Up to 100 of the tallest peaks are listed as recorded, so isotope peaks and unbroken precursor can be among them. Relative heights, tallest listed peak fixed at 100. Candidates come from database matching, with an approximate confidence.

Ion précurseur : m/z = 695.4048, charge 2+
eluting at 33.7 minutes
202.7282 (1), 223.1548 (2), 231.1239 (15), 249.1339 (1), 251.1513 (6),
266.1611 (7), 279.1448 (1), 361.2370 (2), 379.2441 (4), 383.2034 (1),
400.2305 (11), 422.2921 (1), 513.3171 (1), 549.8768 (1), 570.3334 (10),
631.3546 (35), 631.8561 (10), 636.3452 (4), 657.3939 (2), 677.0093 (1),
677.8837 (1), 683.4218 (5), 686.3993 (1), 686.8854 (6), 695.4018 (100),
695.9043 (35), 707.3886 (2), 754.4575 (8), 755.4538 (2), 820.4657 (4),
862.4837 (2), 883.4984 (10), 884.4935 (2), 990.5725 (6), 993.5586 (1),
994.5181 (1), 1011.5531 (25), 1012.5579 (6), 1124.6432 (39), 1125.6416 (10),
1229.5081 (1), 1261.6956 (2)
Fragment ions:
400.2305,y4+
513.3171,y5+
570.3334,y6+
683.4218,y7+
754.4575,y8+
883.4984,y9+
1011.5531,y10+
1124.6432,y11+
1261.6956,y12+
631.3546,y12++
266.1611,b2+
379.2441,b3+
636.3452,b5+
707.3886,b6+
820.4657,b7+
990.5725,b9+
383.2034,y4-NH3+
249.1339,b2-NH3+
361.2370,b3-H2O+
686.3993,prec-H2O++
686.8854,prec-NH3++
695.4018,prec++
223.1548,internal-HL-CO
251.1513,internal-HL
631.8561,y12++ isotope
695.9043,prec++ isotope
755.4538,y8+ isotope
1012.5579,y10+ isotope
1125.6416,y11+ isotope
Best match: KHLQEALGLPAGR - almost certain
Modified residues: none
Matched intensity: 92%
Protein match: C-type lectin domain family 11 member A (CLEC11A, Q9Y240)
Location: 49-61
Observed mass: 1388.795 Da

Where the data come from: Taxonomy: Homo sapiens. Experimental condition: material: exosomes (extracellular vesicles) from AML blasts; clinical group: acute myeloid leukemia; method: LC-MS/MS, Q Exactive. The spectra were recorded with HCD fragmentation.